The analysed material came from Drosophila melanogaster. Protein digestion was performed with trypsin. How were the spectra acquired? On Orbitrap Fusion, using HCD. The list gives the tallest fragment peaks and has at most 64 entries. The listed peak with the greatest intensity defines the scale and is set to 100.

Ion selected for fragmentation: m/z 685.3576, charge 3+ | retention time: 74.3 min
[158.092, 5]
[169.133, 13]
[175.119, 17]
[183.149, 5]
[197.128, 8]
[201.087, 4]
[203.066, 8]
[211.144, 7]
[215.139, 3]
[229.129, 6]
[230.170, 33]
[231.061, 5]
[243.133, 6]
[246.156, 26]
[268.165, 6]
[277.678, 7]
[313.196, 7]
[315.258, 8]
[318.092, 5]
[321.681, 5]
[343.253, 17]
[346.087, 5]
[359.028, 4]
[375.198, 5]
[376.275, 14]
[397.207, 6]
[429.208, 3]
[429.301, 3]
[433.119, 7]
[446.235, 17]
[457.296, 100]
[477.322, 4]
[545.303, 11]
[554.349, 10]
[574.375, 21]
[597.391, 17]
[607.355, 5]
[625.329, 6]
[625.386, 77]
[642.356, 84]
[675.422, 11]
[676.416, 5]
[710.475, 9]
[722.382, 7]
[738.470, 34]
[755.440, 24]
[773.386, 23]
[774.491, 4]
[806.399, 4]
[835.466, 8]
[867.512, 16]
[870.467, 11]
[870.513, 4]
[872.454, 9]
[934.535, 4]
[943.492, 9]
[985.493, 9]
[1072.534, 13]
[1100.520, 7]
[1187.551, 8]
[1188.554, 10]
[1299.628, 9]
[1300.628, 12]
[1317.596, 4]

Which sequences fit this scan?
[+229.1629]-INPALESDDDLPVAEAR [99%]

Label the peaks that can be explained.
158.092 is y1-NH3, 169.133 is PV-CO internal, 175.119 is y1, 183.149 is LP-CO internal, 197.128 is PV internal, 201.087 is AE internal, 203.066 is SD internal, 211.144 is LP internal, 215.139 is LE-CO internal, 229.129 is y2-NH3, 230.170 is tag ion, 231.061 is DD internal, 243.133 is LE internal, 246.156 is y2, 268.165 is PVA internal, 315.258 is a1, 318.092 is SDD internal, 321.681 is y6(2+), 343.253 is b1, 346.087 is DDD internal, 375.198 is y3, 397.207 is PVAE internal, 429.208 is y4-NH3, 429.301 is a2, 433.119 is SDDD internal, 446.235 is y4, 457.296 is b2, 545.303 is y5, 554.349 is b3, 597.391 is a4, 625.329 is y6-NH3, 625.386 is b4, 642.356 is y6, 710.475 is a5, 738.470 is b5, 755.440 is y7, 867.512 is b6, 870.467 is y8, 985.493 is y9, 1100.520 is y10, 1187.551 is y11, 1188.554 is y11 isotope, 1299.628 is b10, 1300.628 is b10 isotope

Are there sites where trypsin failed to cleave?
None were missed.

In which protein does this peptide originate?
High-affinity choline transporter 1 (ChT, Q9VE46), residues 549 to 565.